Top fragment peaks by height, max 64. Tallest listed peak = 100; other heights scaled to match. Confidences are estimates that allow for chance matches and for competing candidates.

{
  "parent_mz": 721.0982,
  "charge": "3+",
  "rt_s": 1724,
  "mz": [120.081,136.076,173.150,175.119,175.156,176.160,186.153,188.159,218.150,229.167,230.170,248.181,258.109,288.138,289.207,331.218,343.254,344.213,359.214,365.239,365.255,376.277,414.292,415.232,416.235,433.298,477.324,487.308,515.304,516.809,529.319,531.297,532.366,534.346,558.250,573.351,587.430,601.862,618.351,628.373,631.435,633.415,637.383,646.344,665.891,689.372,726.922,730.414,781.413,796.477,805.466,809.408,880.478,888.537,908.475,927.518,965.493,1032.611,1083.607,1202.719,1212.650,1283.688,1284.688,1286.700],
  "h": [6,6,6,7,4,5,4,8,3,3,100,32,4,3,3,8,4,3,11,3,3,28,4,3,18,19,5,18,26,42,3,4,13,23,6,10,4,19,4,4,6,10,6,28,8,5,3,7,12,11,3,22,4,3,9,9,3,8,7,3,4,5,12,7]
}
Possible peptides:
  (tmt)-K(tmt)AASTDLGAGEAVVGK(tmt) - 99%
Modifications: a TMT 6/10/11-plex tag on the N-terminus, a TMT 6/10/11-plex tag on K1 and a TMT 6/10/11-plex tag on K16
Explained intensity: 42%
Cleavages seen: 12 of 15
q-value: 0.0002
From protein: R3H domain containing 1 (R3hdm1, F1LNT3)
Residues: 1002-1017
Species: Rattus norvegicus
Neutral mass: 2160.273 Da
Annotated peaks: 230.170 intact tag | 258.109 AGE internal | 365.255 b(3)^2 | 376.277 y(1) | 433.298 y(2) | 516.809 b(6)^2 | 532.366 y(3) | 573.351 b(7)^2 | 587.430 b(1) | 601.862 b(8)^2 | 628.373 b(9)-18^2 | 631.435 y(4) | 637.383 b(9)^2 | 665.891 b(10)^2 | 730.414 b(11)^2 | 888.537 y(7) | 1032.611 b(6) | 1202.719 b(8)
Likely co-fragmented peptide: (tmt)-EGVMYVGTK(tmt), 2+, precursor 721.41. Ions: 416.235 b(2) | 477.324 y(2) | 515.304 b(3) | 534.346 y(3) | 633.415 y(4) | 646.344 b(4) | 796.477 y(5) | 809.408 b(5) | 908.475 b(6) | 927.518 y(6) | 965.493 b(7) | 1083.607 y(8)

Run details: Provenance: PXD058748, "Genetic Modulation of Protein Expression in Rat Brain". Species sampled: Rattus norvegicus. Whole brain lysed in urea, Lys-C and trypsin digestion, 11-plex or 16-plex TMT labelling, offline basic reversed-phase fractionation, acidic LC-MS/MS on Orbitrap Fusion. The enzyme used for digestion was trypsin. The instrument was Orbitrap Fusion, and the fragmentation method was HCD.